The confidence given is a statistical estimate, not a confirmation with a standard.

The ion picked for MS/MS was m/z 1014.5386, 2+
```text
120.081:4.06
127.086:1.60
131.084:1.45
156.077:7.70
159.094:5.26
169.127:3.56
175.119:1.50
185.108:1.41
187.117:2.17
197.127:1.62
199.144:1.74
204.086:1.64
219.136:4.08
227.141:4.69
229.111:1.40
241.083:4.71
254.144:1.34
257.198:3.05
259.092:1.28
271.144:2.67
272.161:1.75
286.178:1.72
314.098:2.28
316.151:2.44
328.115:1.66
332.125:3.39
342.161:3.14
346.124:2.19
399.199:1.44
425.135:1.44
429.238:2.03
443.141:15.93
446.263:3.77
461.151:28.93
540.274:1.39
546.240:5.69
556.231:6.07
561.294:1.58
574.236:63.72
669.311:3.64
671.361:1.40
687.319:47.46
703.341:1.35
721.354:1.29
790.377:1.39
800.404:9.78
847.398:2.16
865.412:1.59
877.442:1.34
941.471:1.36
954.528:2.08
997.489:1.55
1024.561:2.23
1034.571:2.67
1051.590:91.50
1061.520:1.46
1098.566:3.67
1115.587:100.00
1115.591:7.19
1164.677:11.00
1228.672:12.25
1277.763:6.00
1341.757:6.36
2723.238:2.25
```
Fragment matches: 175.119 y1 +R | 1115.587 y11 | 1228.672 y12 +I | 1341.757 y13 +L | 259.092 b2 +(ac)-SE | 346.124 b3 +S | 461.151 b4 +D | 574.236 b5 +L | 687.319 b6 +L | 800.404 b7 +L | 1051.590 y11-CH4SO | 1098.566 y11-NH3 | 1164.677 y12-CH4SO | 1277.763 y13-CH4SO | 241.083 b2-H2O | 328.115 b3-H2O | 443.141 b4-H2O | 669.311 b6-H2O | 546.240 a5 | 316.151 internal-SDL
Peptide candidates:
- (ac)-SESDLLLIPGPIM(ox)VSSGVR - 0.90
Modifications: acetylation on the N-terminus and oxidation on M13
Formula: C88H150N22O30S
Mass error: +0.9 ppm
Bond coverage: 8 of 18
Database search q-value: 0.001
Observed mass: 2027.063 Da
Order taken from the database: S1-E2, P9-V18

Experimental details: Digestion: trypsin.